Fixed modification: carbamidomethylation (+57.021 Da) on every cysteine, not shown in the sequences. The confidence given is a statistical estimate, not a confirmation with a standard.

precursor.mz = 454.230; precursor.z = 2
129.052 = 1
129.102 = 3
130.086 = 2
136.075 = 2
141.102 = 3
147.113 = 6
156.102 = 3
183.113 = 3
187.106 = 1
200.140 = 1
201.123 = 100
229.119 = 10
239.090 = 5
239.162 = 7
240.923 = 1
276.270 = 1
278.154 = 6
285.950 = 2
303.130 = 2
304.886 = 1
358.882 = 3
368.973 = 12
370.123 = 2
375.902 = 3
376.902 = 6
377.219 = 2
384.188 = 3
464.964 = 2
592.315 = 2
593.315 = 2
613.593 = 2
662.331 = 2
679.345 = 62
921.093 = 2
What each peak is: y1 +K at 147.113 | y2 +M at 278.154 | y3 +V at 377.219 | y5 +NT at 592.315 | y6 +S at 679.345 | b2 +N[Deamidated]I at 229.119 | y1-H2O at 129.102 | y1-NH3 at 130.086 | a2 at 201.123 | int SNT at 303.130
Assignment: N[Deamidated]ISNTVMK
Match confidence: 98%
Theoretical neutral mass: 906.4481 Da
Share of listed intensity explained: 74%
From protein: Heat shock 70 kDa protein 14 (HSPA14, Q0VDF9)
Position in protein: 59-66
Taxon: Homo sapiens
Neutral mass: 906.445 Da
Stretches of unproven order: N1-I2, N4-T5

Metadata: The biological material was derived from Homo sapiens. Proteins were proteolysed with trypsin. For these spectra the fragmentation method was HCD.